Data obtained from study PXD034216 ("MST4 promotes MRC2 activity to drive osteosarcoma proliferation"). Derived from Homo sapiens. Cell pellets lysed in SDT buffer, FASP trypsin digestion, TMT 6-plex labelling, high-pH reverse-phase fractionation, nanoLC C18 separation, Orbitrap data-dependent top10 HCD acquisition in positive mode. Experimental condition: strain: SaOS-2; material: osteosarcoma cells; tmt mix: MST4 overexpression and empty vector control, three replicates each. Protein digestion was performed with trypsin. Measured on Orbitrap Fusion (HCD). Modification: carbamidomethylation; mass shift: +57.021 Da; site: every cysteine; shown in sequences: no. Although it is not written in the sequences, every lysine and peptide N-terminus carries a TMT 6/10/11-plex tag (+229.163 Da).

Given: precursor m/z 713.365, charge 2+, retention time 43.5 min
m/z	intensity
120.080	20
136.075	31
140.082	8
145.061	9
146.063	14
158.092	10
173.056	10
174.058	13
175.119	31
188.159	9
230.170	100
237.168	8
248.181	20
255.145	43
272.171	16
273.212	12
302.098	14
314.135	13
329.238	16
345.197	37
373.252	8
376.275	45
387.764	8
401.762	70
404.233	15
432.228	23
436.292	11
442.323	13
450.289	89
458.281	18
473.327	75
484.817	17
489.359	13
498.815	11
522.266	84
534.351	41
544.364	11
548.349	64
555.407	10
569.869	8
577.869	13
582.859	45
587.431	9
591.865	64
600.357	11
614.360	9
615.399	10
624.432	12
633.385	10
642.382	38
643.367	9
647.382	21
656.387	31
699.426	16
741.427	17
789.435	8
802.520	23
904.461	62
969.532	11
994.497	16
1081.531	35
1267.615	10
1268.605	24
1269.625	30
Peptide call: DSPIFDYSPR
Chance of being right: 99%
Modified residues: only the fixed ones | Calculated mass: 1424.7139 Da | Matched intensity: 33% | Backbone bonds with an ion: 6 of 9 | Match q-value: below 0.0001 | Organism: Homo sapiens
Fragment annotation: 120.08 F immonium; 136.08 Y immonium; 158.09 y1-NH3+; 175.12 y1+; 230.17 intact tag; 255.15 y2-NH3+; 272.17 y2+; 345.20 b1+; 404.23 a2+; 432.23 b2+; 522.27 y4+; 789.44 b5+; 904.46 b6+; 994.50 y8+; 1081.53 y9+